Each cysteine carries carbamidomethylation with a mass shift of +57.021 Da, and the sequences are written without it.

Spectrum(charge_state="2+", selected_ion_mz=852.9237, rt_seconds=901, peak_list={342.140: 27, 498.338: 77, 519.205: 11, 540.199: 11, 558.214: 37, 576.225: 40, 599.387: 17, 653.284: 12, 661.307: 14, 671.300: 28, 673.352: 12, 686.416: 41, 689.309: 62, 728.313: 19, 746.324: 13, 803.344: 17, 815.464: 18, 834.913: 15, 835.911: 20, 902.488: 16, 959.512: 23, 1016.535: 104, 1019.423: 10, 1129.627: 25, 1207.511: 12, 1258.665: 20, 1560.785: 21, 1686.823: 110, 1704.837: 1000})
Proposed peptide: GSGGTSELGGSESTPLLR
Posterior probability: 99%
Calculated mass: 1703.8326 Da
Error: +0.1 ppm
Share of listed intensity explained: 90%
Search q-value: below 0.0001
Taxon: Saccharomyces cerevisiae
Observed mass: 1703.833 Da
Interpreted peaks:
342.140,b5-H2O+
498.338,y4+
558.214,b7-H2O+
576.225,b7+
599.387,y5+
671.300,b8-H2O+
673.352,y13++
686.416,y6+
689.309,b8+
728.313,b9-H2O+
746.324,b9+
803.344,b10+
815.464,y7+
902.488,y8+
959.512,y9+
1016.535,y10+
1019.423,b12+
1129.627,y11+
1207.511,b14+
1258.665,y12+
1560.785,y16+
1704.837,precursor+

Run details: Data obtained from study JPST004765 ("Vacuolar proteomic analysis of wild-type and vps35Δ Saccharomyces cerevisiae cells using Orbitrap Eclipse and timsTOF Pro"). Sample source (organism): Saccharomyces cerevisiae. Vacuoles isolated from stationary-phase yeast cells; label-free LC-MS/MS acquired on Orbitrap Eclipse and timsTOF Pro for cross-validation. Experimental condition: strain: BY4741; material: isolated vacuoles; genotype: wild type; time: stationary phase. The digesting enzyme was trypsin.